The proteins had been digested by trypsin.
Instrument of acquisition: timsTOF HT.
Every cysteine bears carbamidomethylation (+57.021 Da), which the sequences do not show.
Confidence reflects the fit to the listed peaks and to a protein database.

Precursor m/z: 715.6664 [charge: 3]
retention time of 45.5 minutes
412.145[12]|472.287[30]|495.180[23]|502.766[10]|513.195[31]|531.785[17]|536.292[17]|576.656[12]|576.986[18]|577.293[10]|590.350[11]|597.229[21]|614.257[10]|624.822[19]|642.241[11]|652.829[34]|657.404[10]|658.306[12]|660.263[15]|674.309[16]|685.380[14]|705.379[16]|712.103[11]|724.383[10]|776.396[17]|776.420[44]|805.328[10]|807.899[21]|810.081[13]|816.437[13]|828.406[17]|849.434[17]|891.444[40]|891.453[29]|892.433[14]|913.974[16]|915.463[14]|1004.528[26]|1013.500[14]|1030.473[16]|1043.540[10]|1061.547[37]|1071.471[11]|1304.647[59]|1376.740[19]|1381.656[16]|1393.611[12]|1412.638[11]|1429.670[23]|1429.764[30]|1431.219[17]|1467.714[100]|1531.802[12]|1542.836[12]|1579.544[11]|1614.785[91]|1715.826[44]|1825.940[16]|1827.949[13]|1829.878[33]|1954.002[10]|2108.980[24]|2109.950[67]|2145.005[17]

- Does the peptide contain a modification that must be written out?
  No.

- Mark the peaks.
  590.350 y5; 705.379 y6; 776.420 y7; 891.444 y8; 1004.528 y9; 502.766 y9(2+); 1061.547 y10; 1304.647 y12; 652.829 y12(2+); 1467.714 y13; 1614.785 y14; 807.899 y14(2+); 1715.826 y15; 1829.878 y16; 1043.540 y10-H2O; 412.145 b4-H2O; 513.195 b5-H2O; 660.263 b6-H2O

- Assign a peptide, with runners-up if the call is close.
  EGENTFYGWGIDADLKDSK (0.99)

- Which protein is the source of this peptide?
  M13 family peptidase (D1632_14295, A0A3M7L7M8), residues 156 to 174; the same sequence is also encoded elsewhere (other genes: 1).

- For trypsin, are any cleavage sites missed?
  1 altogether: after K16.

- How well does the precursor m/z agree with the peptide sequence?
  Error +3.5 ppm vs. calculated m/z 715.6639.

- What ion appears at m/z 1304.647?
  The signal at m/z 1304.647 is annotated y12: the last 12 residues (GWGIDADLKDSK), charge 1+.